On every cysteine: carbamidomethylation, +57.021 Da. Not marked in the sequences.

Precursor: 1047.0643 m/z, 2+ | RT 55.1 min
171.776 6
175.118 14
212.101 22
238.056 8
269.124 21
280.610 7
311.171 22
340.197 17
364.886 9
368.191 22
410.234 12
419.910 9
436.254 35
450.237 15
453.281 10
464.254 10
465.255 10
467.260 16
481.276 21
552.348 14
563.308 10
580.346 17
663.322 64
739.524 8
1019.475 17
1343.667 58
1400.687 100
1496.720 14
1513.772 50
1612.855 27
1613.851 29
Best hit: IGPNVVIGPGAVIQDGACLSR
Estimated confidence: 0.90
Mods: only the fixed ones
Elemental formula: C90H153N27O28S
Theoretical neutral mass: 2092.1099 Da
Error: +2.0 ppm
Explained intensity: 72%
Backbone bonds with an ion: 6 of 20
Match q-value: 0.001
Residues the ladder does not order: I1-V5, P9-D15, G16-S20
Annotation:
171.776 6 ?
175.118 14 y1
212.101 22 internal PN
238.056 8 ?
269.124 21 internal GPN
280.610 7 ?
311.171 22 internal PNV
340.197 17 ?
364.886 9 ?
368.191 22 internal GPNV
410.234 12 ?
419.910 9 ?
436.254 35 ?
450.237 15 ?
453.281 10 a5
464.254 10 b5-17
465.255 10 ?
467.260 16 ?
481.276 21 b5
552.348 14 a6
563.308 10 ?
580.346 17 b6
663.322 64 y6
739.524 8 ?
1019.475 17 ?
1343.667 58 y13
1400.687 100 y14
1496.720 14 ?
1513.772 50 y15
1612.855 27 y16
1613.851 29 y16 isotope

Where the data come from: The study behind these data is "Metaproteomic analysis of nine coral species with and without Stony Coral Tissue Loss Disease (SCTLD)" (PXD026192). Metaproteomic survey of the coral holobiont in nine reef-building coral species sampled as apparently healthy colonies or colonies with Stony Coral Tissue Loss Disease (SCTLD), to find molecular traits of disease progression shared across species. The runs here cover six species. Sample conditions: organism: Dichocoenia stokesii; material: coral nubbin (tissue with skeleton). The protease used was trypsin. The mass spectrometer used for acquisition was Orbitrap Fusion Lumos.